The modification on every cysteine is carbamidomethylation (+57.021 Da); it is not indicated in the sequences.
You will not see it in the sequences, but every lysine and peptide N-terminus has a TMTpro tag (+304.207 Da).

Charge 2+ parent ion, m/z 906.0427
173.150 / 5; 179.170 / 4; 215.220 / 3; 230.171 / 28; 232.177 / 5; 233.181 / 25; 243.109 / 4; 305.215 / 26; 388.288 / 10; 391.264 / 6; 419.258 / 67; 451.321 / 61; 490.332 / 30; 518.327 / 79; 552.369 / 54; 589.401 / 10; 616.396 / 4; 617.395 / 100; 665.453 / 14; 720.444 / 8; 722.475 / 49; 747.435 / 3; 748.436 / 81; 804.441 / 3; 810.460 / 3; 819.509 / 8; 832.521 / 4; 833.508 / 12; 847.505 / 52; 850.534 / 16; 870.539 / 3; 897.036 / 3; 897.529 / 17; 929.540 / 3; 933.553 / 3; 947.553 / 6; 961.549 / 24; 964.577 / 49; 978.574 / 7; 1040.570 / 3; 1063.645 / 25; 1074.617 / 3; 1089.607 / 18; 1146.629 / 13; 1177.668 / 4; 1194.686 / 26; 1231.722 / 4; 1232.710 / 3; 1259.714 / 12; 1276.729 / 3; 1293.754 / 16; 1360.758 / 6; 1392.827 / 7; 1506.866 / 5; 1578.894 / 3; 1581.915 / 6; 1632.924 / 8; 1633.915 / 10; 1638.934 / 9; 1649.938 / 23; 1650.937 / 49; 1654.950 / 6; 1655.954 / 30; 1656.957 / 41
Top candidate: NVVMVNQGLTK 0.99
PTMs: only the fixed ones; Theoretical neutral mass: 1810.0632 Da; Precursor error: +4.2 ppm; Intensity explained: 75%; Bonds covered: 10 of 10; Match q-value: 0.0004
Identified fragments:
m/z 451.321: y1
m/z 552.369: y2
m/z 665.453: y3
m/z 722.475: y4
m/z 850.534: y5
m/z 964.577: y6
m/z 1063.645: y7
m/z 1194.686: y8
m/z 1293.754: y9
m/z 1392.827: y10
m/z 419.258: b1
m/z 518.327: b2
m/z 617.395: b3
m/z 748.436: b4
m/z 847.505: b5
m/z 961.549: b6
m/z 1089.607: b7
m/z 1146.629: b8
m/z 1259.714: b9
m/z 1360.758: b10
m/z 832.521: y5-H2O
m/z 833.508: y5-NH3
m/z 947.553: y6-NH3
m/z 1177.668: y8-NH3
m/z 1276.729: y9-NH3
m/z 391.264: a1
m/z 490.332: a2
m/z 589.401: a3
m/z 720.444: a4
m/z 819.509: a5
m/z 933.553: a6
m/z 1231.722: a9
m/z 897.036: parent-H2O^2
m/z 897.529: parent-NH3^2
m/z 243.109: int. NQ
m/z 305.215: intact tag

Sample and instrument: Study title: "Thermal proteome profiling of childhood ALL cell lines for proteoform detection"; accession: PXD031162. Organism: Homo sapiens. Protease used: trypsin. Spectra were recorded on Q Exactive HF using HCD fragmentation.